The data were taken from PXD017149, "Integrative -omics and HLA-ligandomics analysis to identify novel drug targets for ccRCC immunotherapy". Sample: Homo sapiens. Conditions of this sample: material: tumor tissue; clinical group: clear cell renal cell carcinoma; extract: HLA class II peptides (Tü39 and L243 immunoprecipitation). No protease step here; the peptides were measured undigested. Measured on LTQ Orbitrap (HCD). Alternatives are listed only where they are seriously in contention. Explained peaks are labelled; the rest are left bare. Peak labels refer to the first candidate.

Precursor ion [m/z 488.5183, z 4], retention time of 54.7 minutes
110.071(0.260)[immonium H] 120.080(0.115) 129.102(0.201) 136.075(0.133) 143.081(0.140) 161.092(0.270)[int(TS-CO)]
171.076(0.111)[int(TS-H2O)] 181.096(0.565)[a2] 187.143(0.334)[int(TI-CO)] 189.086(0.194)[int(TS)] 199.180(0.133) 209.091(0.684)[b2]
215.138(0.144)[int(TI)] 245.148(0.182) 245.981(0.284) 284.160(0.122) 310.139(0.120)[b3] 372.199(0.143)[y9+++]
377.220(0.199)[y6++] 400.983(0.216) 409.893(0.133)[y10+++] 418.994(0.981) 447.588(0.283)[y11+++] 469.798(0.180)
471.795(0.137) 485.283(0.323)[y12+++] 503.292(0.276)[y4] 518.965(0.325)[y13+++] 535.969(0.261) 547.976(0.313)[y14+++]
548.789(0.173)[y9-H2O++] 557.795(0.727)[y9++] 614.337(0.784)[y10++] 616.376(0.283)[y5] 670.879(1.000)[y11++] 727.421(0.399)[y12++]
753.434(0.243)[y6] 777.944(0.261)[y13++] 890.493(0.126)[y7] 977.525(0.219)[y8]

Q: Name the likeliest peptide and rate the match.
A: [-17.0265]-QPTSTIILHSHHLQISR 99%